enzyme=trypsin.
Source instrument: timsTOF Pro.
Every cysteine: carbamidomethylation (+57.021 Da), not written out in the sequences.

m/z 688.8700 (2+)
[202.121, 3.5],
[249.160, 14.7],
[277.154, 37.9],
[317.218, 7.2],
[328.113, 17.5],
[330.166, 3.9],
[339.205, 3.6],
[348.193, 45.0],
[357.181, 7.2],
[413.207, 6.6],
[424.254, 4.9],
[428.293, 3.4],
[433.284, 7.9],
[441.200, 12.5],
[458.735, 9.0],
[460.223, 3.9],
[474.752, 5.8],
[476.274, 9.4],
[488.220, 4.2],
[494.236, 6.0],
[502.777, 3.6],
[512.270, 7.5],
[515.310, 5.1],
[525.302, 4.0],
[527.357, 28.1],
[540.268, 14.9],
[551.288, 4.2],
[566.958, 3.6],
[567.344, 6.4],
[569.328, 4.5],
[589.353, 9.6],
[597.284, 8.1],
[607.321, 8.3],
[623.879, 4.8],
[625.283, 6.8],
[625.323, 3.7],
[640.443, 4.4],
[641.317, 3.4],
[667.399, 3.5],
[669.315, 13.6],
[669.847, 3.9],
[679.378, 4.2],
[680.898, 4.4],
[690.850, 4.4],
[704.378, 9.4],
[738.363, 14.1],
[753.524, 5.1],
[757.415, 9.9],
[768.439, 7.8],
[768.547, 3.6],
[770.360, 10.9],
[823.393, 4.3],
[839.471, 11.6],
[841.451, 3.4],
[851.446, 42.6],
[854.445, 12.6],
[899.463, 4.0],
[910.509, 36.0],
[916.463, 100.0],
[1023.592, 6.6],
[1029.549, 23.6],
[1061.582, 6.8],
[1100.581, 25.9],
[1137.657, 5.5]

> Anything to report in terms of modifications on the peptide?
Modifications to report: none.

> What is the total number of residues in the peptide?
Its length is 12 residues.

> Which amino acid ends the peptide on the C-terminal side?
Lysine, symbol K.

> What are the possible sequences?
IYALPDDIVETK - high

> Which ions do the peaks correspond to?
[(249.16, "a2"), (277.15, "b2"), (328.11, "int. PDD"), (330.17, "int. VET"), (348.19, "b3"), (441.20, "int. LPDD"), (458.74, "y8(2+)"), (476.27, "y4"), (540.27, "int. PDDIV"), (589.35, "y5"), (704.38, "y6"), (770.36, "b7-H2O"), (916.46, "y8"), (1029.55, "y9"), (1100.58, "y10")]

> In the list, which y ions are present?
y4, y5, y6, y8, y9 and y10.

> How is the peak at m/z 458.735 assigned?
The ion observed at m/z 458.735 is y8(2+). It represents the last 8 residues (PDDIVETK), charge 2+.

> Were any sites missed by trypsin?
No site was missed.